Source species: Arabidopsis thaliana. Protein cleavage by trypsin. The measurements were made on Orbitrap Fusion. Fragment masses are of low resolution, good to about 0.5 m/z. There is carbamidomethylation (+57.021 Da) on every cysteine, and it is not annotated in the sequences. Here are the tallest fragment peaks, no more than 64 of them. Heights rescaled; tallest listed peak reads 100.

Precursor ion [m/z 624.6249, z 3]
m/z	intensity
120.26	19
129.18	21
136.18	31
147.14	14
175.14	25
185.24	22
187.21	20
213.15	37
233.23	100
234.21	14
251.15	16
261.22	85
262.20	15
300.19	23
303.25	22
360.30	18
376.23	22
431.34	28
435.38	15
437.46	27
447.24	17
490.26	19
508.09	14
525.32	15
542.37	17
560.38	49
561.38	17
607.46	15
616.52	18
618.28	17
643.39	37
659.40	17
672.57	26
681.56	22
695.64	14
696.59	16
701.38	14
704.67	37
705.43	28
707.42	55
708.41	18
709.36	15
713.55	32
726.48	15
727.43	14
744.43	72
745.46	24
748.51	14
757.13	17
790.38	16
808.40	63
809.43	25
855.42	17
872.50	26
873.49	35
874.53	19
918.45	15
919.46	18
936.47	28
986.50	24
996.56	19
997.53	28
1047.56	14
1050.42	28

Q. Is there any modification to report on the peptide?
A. The answer is yes: oxidation on M11.

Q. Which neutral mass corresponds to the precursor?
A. Subtract 1.00728 from the m/z and multiply the result by 3: 1870.853 Da.

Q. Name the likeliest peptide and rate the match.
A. IFVSPDYNQTM[+15.9949]EQQR (very high, 99%)

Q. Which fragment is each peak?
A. 175.14 y1 | 303.25 y2 | 431.34 y3 | 560.38 y4 | 707.42 y5 | 808.40 y6 | 1050.42 y8 | 607.46 y9^2 | 713.55 y11^2 | 757.13 y12^2 | 261.22 b2 | 360.30 b3 | 447.24 b4 | 659.40 b6 | 542.37 y4-H2O | 790.38 y6-H2O | 233.23 a2 | 918.45 b8-H2O or y7-H2O | 919.46 y7-NH3 or b8-NH3 | 936.47 y7 or b8 | 120.26 immonium F | 136.18 immonium Y | 561.38 y4 iso1 | 708.41 y5 iso1 | 809.43 y6 iso1

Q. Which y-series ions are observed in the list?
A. y1, y2, y3, y4, y5, y6, y8, y9, y11 and y12.

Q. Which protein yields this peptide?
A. Acyl-coenzyme A oxidase 3, peroxisomal (ACX3, P0CZ23), residues 87 to 101 (not unique: other genes encoding it, 7).

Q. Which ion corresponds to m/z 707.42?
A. The ion at m/z 707.42 is y5, corresponding to the last 5 residues (MEQQR), charge 1+.

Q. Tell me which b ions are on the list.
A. b2, b3, b4 and b6.